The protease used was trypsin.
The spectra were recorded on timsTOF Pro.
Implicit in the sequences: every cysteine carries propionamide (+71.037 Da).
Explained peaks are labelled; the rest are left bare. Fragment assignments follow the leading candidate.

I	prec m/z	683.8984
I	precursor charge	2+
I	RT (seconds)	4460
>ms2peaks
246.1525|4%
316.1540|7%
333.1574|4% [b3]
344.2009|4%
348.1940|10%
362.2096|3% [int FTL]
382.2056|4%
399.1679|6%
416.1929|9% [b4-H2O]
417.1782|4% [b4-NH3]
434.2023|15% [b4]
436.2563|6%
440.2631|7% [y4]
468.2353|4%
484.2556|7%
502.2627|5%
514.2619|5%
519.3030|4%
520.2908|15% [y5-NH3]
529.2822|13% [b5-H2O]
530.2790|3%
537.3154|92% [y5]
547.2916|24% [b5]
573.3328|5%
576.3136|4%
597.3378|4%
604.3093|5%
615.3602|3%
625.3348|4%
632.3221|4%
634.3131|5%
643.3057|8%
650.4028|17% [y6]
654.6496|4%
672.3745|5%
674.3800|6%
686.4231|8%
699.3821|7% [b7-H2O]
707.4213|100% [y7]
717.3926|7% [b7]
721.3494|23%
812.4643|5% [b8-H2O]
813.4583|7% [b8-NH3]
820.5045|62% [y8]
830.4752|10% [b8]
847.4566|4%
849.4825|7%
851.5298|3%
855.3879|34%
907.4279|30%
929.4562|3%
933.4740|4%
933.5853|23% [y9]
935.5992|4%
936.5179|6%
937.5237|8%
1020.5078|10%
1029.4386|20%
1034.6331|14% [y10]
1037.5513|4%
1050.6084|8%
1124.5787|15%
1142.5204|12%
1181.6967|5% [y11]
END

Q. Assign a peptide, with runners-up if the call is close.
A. GQFTLIGIPPAPR, 0.99

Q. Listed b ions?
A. b3, b4, b5, b7 and b8.

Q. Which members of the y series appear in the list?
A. y4, y5, y6, y7, y8, y9, y10 and y11.